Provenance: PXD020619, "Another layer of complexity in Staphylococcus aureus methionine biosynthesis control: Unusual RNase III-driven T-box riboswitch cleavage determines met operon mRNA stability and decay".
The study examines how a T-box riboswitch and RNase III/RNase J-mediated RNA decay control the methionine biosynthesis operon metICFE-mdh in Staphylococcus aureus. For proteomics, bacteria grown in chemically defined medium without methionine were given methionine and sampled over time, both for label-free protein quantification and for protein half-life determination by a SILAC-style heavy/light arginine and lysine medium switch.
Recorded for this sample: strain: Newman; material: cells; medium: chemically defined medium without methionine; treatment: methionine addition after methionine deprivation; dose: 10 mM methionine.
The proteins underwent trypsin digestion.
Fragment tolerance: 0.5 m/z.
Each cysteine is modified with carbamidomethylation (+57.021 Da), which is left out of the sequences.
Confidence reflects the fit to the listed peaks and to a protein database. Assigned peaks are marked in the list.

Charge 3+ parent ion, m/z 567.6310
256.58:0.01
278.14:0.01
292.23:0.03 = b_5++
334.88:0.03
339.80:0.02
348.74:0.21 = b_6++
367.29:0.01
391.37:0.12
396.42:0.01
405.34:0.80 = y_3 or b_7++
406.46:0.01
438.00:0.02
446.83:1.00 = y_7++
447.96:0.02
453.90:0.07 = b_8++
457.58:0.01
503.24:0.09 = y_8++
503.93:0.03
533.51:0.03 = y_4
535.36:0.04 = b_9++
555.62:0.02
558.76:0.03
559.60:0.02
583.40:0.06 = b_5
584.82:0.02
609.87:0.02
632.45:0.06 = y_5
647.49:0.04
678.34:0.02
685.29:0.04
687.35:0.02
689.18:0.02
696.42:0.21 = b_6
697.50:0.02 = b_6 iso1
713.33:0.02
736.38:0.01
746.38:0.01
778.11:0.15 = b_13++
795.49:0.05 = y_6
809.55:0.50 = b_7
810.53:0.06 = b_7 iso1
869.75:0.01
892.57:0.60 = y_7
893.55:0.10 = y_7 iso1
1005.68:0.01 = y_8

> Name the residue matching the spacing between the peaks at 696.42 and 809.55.
The gap equals 113.13 and corresponds to leucine or isoleucine (L/I), which has a residue mass of 113.08.

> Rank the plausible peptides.
SRHMALLPYVKEEQ
Certainty: 0.99
Close rivals: none

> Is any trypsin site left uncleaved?
Yes: after R2 and K11 (2 in all).

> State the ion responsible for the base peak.
At m/z 446.83 the ion is y_7++, which denotes the last 7 residues (PYVKEEQ), charge 2+.